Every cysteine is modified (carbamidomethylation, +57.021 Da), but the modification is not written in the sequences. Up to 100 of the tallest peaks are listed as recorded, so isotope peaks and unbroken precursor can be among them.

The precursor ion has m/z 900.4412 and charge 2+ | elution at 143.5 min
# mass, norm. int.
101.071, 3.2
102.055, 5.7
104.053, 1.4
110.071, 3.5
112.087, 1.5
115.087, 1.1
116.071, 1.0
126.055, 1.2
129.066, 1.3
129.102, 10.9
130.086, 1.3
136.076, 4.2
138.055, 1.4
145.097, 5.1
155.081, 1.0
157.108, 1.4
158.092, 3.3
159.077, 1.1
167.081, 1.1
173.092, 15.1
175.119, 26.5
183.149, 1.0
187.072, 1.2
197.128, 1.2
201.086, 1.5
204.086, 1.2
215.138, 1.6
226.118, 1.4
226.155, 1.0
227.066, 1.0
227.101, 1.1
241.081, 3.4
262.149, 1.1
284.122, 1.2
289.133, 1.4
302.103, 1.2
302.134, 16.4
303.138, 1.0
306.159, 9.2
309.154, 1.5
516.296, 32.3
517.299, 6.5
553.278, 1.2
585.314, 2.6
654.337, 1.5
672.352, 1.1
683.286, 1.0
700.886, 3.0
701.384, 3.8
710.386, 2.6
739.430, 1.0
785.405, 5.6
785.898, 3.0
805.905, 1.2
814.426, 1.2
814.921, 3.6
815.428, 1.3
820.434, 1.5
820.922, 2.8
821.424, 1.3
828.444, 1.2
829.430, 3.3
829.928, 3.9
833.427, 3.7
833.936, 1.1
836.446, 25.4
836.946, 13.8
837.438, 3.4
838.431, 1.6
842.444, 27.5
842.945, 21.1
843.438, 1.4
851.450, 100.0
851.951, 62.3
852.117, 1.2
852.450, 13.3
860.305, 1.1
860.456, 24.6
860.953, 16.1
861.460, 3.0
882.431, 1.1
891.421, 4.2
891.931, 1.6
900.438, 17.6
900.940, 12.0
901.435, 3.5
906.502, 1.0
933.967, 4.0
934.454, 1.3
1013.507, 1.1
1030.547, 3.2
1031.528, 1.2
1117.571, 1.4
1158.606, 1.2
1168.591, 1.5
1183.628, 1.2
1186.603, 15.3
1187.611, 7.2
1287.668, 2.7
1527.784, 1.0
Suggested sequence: TAEISSTALRSS[Phospho]PIMR
Certainty: 99%
Modified residues: phosphorylation on S12 | Elemental formula: C71H127N22O28PS | Calculated mass: 1798.8648 Da | Mass error: +1.7 ppm | Backbone bonds with an ion: 6 of 15 | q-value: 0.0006 | Species: Homo sapiens | Precursor neutral mass: 1798.868 Da | Residues whose order the peaks leave open: T1-A2, I4-R10, S11-S12, P13-I14
Assignments:
y1 +R	175.12
y2 +M	306.16
y4 +PI	516.30
b2 +TA	173.09
b3 +E	302.13
b10	1030.55
y1-H2O	157.11
y1-NH3	158.09
y2-NH3	289.13
y5-H3PO4	585.31
y6-H3PO4	672.35
y7-H3PO4	828.44
y13-H3PO4++	700.89
b2-H2O	155.08
b3-H2O	284.12
b12-H3PO4	1186.60
b15-H3PO4	1527.78
a2	145.10
parent-H3PO4++	851.45
parent++	900.44
int AE	201.09
Imm-E	102.06
Imm-M	104.05
Imm-R-NH3	112.09
b3 M+1	303.14
y4 M+1	517.30
y13-H3PO4++ M+1	701.38
parent-H3PO4++ M+1	851.95
parent-H3PO4++ M+2	852.45
parent++ M+1	900.94
parent++ M+2	901.44
b12-H3PO4 M+1	1187.61

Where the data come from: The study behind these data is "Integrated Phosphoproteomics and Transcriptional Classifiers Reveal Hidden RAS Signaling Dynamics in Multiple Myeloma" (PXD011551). The sample was obtained from Homo sapiens. Experimental condition: health: multiple myeloma; strain: AMO-1; extract: phosphopeptide enrichment (Fe3+-IMAC). Digest: trypsin. Fragment spectra were generated by HCD and measured on Q Exactive Plus.